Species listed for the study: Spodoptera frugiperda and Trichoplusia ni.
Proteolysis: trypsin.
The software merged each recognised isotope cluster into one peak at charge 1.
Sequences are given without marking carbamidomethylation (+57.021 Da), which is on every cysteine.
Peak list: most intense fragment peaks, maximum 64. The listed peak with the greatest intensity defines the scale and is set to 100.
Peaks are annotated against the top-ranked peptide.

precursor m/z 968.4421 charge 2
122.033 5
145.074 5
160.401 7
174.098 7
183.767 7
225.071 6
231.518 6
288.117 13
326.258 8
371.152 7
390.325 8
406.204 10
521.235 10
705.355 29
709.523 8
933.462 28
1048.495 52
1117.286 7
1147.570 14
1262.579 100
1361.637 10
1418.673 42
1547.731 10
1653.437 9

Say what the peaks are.
406.204 = y4; 521.235 = y5; 705.355 = y7; 933.462 = y9; 1048.495 = y10; 1147.570 = y11; 1262.579 = y12; 1361.637 = y13; 1418.673 = y14; 1547.731 = y15; 288.117 = b3; 371.152 = b4-H2O

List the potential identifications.
TADTEGVDVDLDAIDSGSR [secure]

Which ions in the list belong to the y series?
y4, y5, y7, y9, y10, y11, y12, y13, y14 and y15.